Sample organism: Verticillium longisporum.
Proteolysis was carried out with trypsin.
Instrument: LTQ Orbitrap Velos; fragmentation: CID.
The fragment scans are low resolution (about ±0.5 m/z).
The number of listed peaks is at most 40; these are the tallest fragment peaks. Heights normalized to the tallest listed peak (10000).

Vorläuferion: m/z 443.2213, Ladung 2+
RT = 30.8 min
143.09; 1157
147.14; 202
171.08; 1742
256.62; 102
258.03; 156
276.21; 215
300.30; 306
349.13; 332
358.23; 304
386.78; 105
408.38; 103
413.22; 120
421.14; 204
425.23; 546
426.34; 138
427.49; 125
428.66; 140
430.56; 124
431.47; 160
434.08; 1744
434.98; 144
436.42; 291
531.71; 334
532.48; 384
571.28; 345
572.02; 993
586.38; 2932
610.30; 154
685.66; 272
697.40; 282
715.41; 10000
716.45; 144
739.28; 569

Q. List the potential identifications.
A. GLEFYEK
Match confidence: fairly confident

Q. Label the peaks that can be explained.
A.
* 143.09 = a2
* 147.14 = y1
* 171.08 = b2
* 276.21 = y2
* 300.30 = b3
* 358.23 = y5^2+
* 421.14 = y3-18
* 434.08 = precursor-18^2+
* 586.38 = y4
* 697.40 = y5-18
* 715.41 = y5
* 716.45 = y5 isotope
* 739.28 = b6

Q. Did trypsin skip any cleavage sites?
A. There are none.